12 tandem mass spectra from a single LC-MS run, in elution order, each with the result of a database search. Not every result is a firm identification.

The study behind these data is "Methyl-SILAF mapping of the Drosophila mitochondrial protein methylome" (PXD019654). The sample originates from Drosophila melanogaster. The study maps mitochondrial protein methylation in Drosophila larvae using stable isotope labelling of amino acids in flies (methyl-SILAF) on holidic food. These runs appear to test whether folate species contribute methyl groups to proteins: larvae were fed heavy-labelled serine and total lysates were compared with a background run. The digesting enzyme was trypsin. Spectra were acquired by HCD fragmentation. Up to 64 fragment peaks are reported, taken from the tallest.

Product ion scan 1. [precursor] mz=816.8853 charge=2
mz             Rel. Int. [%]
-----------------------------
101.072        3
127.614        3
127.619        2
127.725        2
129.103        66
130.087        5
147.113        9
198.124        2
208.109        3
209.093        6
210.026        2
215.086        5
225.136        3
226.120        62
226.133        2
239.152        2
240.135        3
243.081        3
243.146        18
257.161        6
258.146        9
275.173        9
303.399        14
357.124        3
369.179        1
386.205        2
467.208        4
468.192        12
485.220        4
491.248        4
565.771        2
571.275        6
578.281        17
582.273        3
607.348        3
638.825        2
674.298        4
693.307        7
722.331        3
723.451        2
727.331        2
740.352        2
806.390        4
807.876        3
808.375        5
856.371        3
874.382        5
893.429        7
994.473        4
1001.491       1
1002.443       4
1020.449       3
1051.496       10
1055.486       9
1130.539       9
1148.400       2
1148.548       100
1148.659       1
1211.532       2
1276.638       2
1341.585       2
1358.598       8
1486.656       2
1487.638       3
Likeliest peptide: C[Pyro-carbamidomethyl]VNKPGTSLDSSEQK
Match probability: 0.75
Alternative assignments: none of these (prob. 0.25)
Labelled peaks:
- Q immonium, 101.07
- y1-H2O, 129.10
- y1-NH3, 130.09
- y1, 147.11
- a2, 215.09
- b2, 243.08
- int NK, 243.15
- y2-H2O, 257.16
- y2-NH3, 258.15
- y2, 275.17
- b3, 357.12
- y3-H2O, 386.21
- b4-H2O, 467.21
- b4-NH3, 468.19
- b4, 485.22
- y4, 491.25
- y11-H2O 2+, 565.77
- int PGTSLD, 571.28
- y5, 578.28
- b5, 582.27
- y12 2+, 638.83
- y6, 693.31
- b7-H2O, 722.33
- y7, 806.39
- p-H2O 2+, 807.88
- p-NH3 2+, 808.38
- y8, 893.43
- y9, 994.47
- y10, 1051.50
- b10, 1055.49
- y11-H2O, 1130.54
- y11, 1148.55
- b12-H2O, 1211.53
- y12, 1276.64
- b13, 1358.60
- b14, 1486.66

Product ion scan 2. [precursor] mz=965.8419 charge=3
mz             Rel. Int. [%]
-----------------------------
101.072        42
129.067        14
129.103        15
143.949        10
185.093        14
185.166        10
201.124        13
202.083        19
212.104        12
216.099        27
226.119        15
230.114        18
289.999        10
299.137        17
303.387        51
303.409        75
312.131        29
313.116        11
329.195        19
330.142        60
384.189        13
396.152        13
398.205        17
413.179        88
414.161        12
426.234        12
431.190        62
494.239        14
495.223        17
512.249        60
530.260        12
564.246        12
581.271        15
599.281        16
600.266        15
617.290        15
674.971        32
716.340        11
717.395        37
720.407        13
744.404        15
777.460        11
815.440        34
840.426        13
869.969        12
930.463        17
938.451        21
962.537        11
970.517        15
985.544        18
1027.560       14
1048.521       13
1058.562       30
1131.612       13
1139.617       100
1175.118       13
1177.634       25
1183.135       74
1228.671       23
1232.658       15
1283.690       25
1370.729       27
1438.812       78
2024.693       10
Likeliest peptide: NSQTVSPGAITTGNGAPIGIKDASQTVGPR selected as M+1
Match probability: 0.90
Alternative assignments: n/a
PTMs: none
Theoretical neutral mass: 2893.4894 Da
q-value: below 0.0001
From protein: Catalase (Cat, P17336)
Labelled peaks:
- Q immonium, 101.07
- int GA, 129.07
- int SP, 185.09
- int TV, 201.12
- b2, 202.08
- int QT-H2O, 212.10
- int SQ, 216.10
- int PGA, 226.12
- int QT, 230.11
- b3-H2O, 312.13
- b3-NH3, 313.12
- y3, 329.20
- b3, 330.14
- b4-H2O, 413.18
- b4-NH3, 414.16
- b4, 431.19
- b5-H2O, 512.25
- b5, 530.26
- b6-H2O, 599.28
- b6-NH3, 600.27
- b6, 617.29
- y7, 744.40
- y8, 815.44
- y9, 930.46
- y20 2+, 970.52
- y10, 1058.56
- y24 2+, 1139.62
- y25 2+, 1183.14
- y12, 1228.67
- y26 2+, 1232.66
- y14, 1438.81

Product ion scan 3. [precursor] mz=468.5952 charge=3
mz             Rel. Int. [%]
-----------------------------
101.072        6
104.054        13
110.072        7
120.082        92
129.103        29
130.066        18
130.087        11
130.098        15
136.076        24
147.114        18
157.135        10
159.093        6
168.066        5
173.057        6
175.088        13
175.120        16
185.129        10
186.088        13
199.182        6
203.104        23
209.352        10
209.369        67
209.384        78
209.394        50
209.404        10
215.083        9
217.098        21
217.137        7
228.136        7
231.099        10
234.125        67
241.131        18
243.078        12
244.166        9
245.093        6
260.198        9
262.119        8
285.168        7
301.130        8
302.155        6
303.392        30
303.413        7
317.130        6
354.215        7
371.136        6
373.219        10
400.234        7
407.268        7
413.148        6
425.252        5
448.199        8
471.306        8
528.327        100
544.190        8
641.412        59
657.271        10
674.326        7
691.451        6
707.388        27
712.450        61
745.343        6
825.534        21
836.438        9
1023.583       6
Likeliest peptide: NFGAGMLALGARPK selected as M+1
Match probability: 0.99
Alternative assignments: n/a
PTMs: none
Theoretical neutral mass: 1401.7551 Da
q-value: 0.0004
Labelled peaks:
- M immonium, 104.05
- F immonium, 120.08
- y1-H2O, 129.10
- y1-NH3, 130.09
- y1, 147.11
- int LA-CO, 157.14
- int LA, 185.13
- int GAG, 186.09
- a2, 234.13
- y2, 244.17
- b2-NH3, 245.09
- b2, 262.12
- int GAR, 285.17
- b3-H2O, 301.13
- int GML, 302.16
- int GAGM, 317.13
- y4, 471.31
- y5, 528.33
- y6, 641.41
- y7, 712.45
- b8-NH3, 745.34
- y8, 825.53

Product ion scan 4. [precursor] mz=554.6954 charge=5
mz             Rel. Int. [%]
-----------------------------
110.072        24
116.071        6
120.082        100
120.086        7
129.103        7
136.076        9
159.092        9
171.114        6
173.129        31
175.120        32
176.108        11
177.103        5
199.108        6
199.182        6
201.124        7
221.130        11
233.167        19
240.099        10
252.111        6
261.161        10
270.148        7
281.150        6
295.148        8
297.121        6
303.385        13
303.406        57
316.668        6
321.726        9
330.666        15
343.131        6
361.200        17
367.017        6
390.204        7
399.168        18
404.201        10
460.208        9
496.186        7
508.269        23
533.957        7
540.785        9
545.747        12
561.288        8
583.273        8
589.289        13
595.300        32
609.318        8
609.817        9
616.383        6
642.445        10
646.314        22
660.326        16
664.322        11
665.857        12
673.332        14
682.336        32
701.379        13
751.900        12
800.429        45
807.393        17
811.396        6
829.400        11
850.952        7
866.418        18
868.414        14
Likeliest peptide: SLHNHAFIFTPTALHYC[Carbamidomethyl]DVVIRR selected as M+2
Match probability: 0.99
Alternative assignments: n/a
PTMs: carbamidomethylation on C17
Theoretical neutral mass: 2766.4177 Da
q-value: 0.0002
Labelled peaks:
- H immonium, 110.07
- F immonium, 120.08
- Y immonium, 136.08
- int TP-CO, 171.11
- a2, 173.13
- y1, 175.12
- int TP, 199.11
- b2, 201.12
- int FI-CO, 233.17
- int HN, 252.11
- int FI, 261.16
- int PTA, 270.15
- b5 2+, 295.15
- y5 2+, 321.73
- b6 2+, 330.67
- b10 3+, 390.20
- b7 2+, 404.20
- int HNHA, 460.21
- y13 3+, 533.96
- y8 2+, 540.79
- a5, 561.29
- b5, 589.29
- y9 2+, 609.32
- y9 2+ iso1, 609.82
- y5, 642.45
- b6, 660.33
- y10 2+, 665.86
- y11 2+, 701.38
- y12 2+, 751.90
- y13 2+, 800.43
- b7, 807.39
- y14 2+, 850.95

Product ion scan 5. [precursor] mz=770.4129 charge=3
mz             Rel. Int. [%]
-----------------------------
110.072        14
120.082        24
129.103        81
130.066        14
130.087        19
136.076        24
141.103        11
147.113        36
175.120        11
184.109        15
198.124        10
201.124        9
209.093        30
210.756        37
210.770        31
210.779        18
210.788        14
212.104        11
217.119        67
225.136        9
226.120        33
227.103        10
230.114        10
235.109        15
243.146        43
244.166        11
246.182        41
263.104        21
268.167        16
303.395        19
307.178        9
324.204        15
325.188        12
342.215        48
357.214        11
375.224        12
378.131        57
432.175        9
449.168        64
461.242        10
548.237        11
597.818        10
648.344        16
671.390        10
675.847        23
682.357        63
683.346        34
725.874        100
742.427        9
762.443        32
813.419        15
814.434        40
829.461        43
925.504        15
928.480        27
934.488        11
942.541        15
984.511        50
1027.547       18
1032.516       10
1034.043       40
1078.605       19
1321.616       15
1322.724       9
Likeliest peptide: unassigned

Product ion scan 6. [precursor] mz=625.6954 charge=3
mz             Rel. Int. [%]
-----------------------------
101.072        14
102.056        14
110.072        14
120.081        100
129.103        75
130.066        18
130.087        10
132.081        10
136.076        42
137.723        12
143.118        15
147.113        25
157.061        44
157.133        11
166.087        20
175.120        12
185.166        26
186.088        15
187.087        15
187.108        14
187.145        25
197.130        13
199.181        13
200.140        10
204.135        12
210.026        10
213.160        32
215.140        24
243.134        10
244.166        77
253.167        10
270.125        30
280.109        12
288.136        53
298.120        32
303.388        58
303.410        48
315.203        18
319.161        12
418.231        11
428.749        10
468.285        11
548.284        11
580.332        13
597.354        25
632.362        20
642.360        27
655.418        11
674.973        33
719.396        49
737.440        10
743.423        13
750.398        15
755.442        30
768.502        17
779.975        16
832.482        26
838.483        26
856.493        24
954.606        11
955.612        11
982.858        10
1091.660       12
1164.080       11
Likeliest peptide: EWPEKLHSVLLNIAPK selected as M+1
Match probability: 0.99
Alternative assignments: n/a
PTMs: none
Theoretical neutral mass: 1873.0462 Da
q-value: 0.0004
From protein: 4-aminobutyrate--2-oxoglutarate transaminase (CG7433-RB, V5RLG1)
Labelled peaks:
- a1, 102.06
- H immonium, 110.07
- y1-H2O, 129.10
- y1-NH3, 130.09
- y1, 147.11
- y2, 244.17
- a2, 288.14
- b2-H2O, 298.12
- y3, 315.20
- int PEKL, 468.29
- y6, 655.42
- y7, 768.50
- y14 2+, 779.98
- y9, 954.61
- y9 iso1, 955.61
- y10, 1091.66

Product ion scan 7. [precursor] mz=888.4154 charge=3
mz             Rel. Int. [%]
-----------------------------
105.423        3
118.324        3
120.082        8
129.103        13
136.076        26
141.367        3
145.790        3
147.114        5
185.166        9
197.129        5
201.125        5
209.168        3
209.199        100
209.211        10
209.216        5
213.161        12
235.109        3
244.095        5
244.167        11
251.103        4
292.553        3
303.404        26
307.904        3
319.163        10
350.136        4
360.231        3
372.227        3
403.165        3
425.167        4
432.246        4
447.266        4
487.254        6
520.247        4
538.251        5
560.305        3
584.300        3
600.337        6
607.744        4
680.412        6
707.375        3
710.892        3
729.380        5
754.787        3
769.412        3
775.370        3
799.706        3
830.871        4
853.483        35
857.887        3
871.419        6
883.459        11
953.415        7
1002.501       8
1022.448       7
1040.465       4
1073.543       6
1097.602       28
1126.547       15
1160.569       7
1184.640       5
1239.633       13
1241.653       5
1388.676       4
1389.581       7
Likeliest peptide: KFMM[Oxidation]GDNISYADLSAIC[Carbamidomethyl]EIDQPK selected as M+1
Match probability: 0.50
Alternative assignments: KFM[Oxidation]MGDNISYADLSAIC[Carbamidomethyl]EIDQPK selected as M+1 (prob. 0.45)
Labelled peaks, taking the likeliest candidate:
- F immonium, 120.08
- y1-H2O, 129.10
- Y immonium, 136.08
- y1, 147.11
- y2, 244.17
- int YAD, 350.14
- y3, 372.23
- int IC[Carbamidomethyl]E, 403.17
- y4, 487.25
- y5, 600.34
- y6, 729.38
- b15 2+, 830.87
- y7-H2O, 871.42
- b8, 953.42
- y8, 1002.50
- b9-H2O, 1022.45
- b9, 1040.47
- y9, 1073.54
- y10, 1160.57
- y12, 1388.68
- b12, 1389.58

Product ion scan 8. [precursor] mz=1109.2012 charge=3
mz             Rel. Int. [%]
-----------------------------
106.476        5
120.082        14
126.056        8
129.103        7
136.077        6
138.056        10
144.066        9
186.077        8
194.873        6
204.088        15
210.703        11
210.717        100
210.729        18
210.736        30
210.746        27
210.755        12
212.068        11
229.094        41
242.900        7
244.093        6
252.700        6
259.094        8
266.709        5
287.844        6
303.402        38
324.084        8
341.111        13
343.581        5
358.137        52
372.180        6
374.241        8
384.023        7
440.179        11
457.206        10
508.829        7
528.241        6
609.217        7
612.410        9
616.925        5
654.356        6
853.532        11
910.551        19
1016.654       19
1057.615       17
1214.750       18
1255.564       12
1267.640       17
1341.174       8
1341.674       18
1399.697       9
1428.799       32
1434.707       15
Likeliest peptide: NNEVADFPAPIYELNERNPEFN[Deamidated]VNYQVK selected as M+1
Match probability: 0.15
Alternative assignments: NNEVADFPAPIYELNERN[Deamidated]PEFNVNYQVK selected as M+1 (prob. 0.15); NNEVADFPAPIYELN[Deamidated]ERNPEFNVNYQVK selected as M+1 (prob. 0.15); NNEVADFPAPIYELNERNPEFNVN[Deamidated]YQVK selected as M+1 (prob. 0.10); none of these (prob. 0.45)
Labelled peaks, taking the likeliest candidate:
- F immonium, 120.08
- y1-H2O, 129.10
- Y immonium, 136.08
- b2-NH3, 212.07
- b2, 229.09
- b3-NH3, 341.11
- b3, 358.14
- y3, 374.24
- b4-NH3, 440.18
- b4, 457.21
- b5, 528.24
- y22 2+, 1341.67
- y24 2+, 1434.71

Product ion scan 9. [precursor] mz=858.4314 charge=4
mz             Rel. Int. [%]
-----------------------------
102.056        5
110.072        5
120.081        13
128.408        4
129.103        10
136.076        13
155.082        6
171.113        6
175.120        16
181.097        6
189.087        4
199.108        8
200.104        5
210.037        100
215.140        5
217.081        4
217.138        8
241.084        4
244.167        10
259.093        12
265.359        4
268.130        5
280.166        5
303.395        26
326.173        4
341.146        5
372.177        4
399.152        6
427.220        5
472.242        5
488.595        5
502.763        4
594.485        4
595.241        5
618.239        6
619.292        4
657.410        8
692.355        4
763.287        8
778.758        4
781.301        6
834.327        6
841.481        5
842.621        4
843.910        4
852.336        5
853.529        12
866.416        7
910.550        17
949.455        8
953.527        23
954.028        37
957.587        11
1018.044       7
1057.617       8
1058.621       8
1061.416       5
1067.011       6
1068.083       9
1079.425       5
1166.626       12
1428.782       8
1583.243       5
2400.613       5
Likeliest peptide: QAESSDYAASSPTVEPQQMVHIDELVATIRR selected as M+2
Match probability: 0.90
Alternative assignments: n/a
PTMs: none
Theoretical neutral mass: 3427.6678 Da
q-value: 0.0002
From protein: Mitochondrial proton/calcium exchanger protein (Letm1, P91927)
Labelled peaks:
- E immonium, 102.06
- H immonium, 110.07
- Y immonium, 136.08
- y1, 175.12
- b2, 200.10
- int VEP, 326.17
- b4-NH3, 399.15
- int PTVE, 427.22
- b6, 618.24
- b7-H2O, 763.29
- b7, 781.30
- b8-H2O, 834.33
- b8, 852.34
- y16 2+, 953.53
- y16 2+ iso1, 954.03
- y8, 957.59
- y17 2+, 1018.04
- b11-H2O, 1079.43
- y20 2+, 1166.63

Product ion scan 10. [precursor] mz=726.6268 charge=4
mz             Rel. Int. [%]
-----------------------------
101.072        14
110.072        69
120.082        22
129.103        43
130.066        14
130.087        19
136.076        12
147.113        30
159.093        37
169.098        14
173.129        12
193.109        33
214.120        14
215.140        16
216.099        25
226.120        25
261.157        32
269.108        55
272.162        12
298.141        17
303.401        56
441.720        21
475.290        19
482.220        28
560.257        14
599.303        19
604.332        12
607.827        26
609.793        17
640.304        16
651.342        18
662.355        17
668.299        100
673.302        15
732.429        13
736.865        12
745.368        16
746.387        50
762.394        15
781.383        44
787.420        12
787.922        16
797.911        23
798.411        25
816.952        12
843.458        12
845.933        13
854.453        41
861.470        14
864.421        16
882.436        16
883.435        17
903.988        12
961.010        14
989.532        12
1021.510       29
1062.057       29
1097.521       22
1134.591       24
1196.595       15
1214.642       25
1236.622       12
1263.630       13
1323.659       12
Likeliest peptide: unassigned

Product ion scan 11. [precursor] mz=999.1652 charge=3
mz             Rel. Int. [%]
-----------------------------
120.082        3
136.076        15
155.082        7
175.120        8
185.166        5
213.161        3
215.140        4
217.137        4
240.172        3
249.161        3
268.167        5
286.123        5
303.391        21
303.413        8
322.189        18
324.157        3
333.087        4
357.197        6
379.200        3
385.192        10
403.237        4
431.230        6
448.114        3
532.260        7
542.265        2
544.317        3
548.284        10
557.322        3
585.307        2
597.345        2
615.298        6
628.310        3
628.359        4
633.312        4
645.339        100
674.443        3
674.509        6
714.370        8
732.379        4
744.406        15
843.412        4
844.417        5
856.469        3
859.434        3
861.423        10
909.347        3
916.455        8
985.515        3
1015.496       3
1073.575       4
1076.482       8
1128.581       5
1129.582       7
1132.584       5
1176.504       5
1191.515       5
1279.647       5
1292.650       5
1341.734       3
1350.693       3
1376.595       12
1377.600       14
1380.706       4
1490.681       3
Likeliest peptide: IVPGMVFTVEPGIYIGQDC[Carbamidomethyl]GDVPPEFR selected as M+3
Match probability: 0.98
Alternative assignments: n/a
PTMs: carbamidomethylation on C19
Theoretical neutral mass: 2991.4511 Da
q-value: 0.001
From protein: GH19483p (Dmel\CG9581, Q9W5W7)
Labelled peaks:
- F immonium, 120.08
- Y immonium, 136.08
- int PG, 155.08
- y1, 175.12
- a2, 185.17
- b2, 213.16
- int PGI, 268.17
- int PGM, 286.12
- y2, 322.19
- int PPE, 324.16
- int DC[Carbamidomethyl]G, 333.09
- int VPGM, 385.19
- int PGIY, 431.23
- int DC[Carbamidomethyl]GD, 448.11
- int PGMVF, 532.26
- int PGIYI, 544.32
- y4, 548.28
- b6, 597.35
- y5-NH3, 628.31
- int PGMVFT, 633.31
- y5, 645.34
- y7, 859.43
- y8, 916.46
- b10, 1073.58
- y9, 1076.48
- y10, 1191.52
- y12, 1376.60
- y12 iso1, 1377.60

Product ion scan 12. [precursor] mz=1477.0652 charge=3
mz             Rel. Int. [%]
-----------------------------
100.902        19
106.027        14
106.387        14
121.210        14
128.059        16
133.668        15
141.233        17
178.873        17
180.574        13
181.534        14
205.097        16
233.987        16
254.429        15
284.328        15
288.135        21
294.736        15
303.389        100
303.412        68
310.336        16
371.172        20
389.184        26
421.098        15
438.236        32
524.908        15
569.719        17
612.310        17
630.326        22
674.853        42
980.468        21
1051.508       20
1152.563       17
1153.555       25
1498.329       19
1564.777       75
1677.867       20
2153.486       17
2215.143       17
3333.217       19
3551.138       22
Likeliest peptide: FGTTLGASYNLEDALWAGLTDTYC[Carbamidomethyl]KLPMALTAENLADQYK selected as M+3
Match probability: 0.55
Alternative assignments: none of these (prob. 0.45)
Labelled peaks:
- b2, 205.10
- b3-H2O, 288.14
- b4-H2O, 389.18
- y3, 438.24
- b7-H2O, 630.33
- y8, 980.47
- y9, 1051.51
- y10, 1152.56
- y14, 1564.78
- y15, 1677.87